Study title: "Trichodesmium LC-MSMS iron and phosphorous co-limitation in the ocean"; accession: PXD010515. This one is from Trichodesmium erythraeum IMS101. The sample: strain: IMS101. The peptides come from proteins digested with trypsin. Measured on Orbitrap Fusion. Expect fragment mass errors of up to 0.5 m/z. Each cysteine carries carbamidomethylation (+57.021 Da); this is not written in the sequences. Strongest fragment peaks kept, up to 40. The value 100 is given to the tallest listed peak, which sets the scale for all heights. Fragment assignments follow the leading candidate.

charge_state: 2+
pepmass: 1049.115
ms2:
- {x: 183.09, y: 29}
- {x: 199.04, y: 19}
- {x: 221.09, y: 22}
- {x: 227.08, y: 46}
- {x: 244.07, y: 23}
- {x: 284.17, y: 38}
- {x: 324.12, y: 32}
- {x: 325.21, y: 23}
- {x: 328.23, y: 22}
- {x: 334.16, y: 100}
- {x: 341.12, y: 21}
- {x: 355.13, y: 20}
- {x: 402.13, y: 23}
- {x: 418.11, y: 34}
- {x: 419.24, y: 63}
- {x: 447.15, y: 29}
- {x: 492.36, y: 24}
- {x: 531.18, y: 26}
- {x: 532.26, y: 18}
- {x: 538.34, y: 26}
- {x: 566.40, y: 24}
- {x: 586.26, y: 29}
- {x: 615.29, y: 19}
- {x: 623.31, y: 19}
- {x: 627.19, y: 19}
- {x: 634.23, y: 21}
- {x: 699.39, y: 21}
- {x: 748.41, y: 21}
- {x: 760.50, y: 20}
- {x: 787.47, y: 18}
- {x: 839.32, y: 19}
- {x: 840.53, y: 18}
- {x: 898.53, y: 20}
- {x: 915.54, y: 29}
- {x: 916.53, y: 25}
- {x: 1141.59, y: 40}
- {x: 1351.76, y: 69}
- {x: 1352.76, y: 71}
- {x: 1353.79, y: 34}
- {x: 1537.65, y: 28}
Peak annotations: 244.07 -> y2+ +PK, 586.26 -> y5+ +LTQ, 699.39 -> y6+ +I, 915.54 -> y8+ +ES, 1141.59 -> y10+ +LL, 1351.76 -> y12+ +PI, 1537.65 -> y14+ +GE, 227.08 -> b2+ +LL, 284.17 -> b3+ +G, 447.15 -> b4+ +Y, 355.13 -> y3-NH3+, 760.50 -> y14-H2O++, 199.04 -> a2+, 419.24 -> a4+, 898.53 -> y16-H2O++ or y8-NH3+, 1352.76 -> y12+ 13C
Sequences that fit:
* LLGYLGEPILLESILTQPK: 99%
Explained intensity: 47%
Cleavages seen: 10 of 18